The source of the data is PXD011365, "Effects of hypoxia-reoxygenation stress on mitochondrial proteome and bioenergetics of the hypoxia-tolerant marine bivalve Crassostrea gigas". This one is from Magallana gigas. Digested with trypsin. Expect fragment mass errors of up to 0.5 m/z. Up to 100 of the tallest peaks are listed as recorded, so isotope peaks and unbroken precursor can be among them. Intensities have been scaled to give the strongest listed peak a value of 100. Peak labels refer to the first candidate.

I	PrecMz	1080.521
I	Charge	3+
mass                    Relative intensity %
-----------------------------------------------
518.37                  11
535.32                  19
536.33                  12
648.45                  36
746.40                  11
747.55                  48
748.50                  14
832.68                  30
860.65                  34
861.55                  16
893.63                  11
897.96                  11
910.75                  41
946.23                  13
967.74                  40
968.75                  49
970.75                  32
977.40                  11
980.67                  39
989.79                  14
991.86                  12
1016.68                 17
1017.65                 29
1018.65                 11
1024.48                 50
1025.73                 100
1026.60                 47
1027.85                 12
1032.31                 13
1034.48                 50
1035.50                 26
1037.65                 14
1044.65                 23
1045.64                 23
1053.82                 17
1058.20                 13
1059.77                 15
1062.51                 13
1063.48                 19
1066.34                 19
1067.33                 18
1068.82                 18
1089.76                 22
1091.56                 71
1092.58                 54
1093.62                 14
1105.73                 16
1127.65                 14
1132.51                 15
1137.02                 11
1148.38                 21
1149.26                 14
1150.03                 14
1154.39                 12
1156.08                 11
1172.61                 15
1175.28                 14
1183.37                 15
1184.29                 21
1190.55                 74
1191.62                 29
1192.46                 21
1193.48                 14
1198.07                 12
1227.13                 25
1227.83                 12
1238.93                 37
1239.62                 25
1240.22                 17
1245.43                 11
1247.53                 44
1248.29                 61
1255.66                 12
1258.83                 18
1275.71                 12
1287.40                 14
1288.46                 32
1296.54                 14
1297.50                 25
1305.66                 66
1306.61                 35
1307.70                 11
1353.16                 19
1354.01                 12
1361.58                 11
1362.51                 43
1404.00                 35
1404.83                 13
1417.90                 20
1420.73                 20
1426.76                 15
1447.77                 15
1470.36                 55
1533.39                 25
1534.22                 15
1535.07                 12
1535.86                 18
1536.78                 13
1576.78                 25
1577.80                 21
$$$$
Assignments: y5+ (535.32); y6+ (648.45); b7+ (746.40); y7+ (747.55); y7+ 13C (748.50); y15++ (832.68); y8+ (860.65); y8+ 13C (861.55); b16++ (910.75); b17++ (967.74); y17++ (970.75); b18++ (1025.73); y9+ or y18++ (1034.48); b10+ (1044.65); y10+ (1091.56); y10+ 13C (1092.58); y20++ (1148.38); b11+ (1172.61); y11+ or b21++ (1190.55); y22++ or b22++ (1247.53); y12+ (1305.66); y12+ 13C (1306.61); b25++ (1404.00); y13+ (1420.73); b13+ (1447.77); b28++ (1533.39); b14+ (1576.78); b14+ 13C (1577.80)
ID: GLMSELDQAVQKFEKDDDVGC[Propionamide]IVLTGSDR
Confidence in the match: 70%
Other contenders: none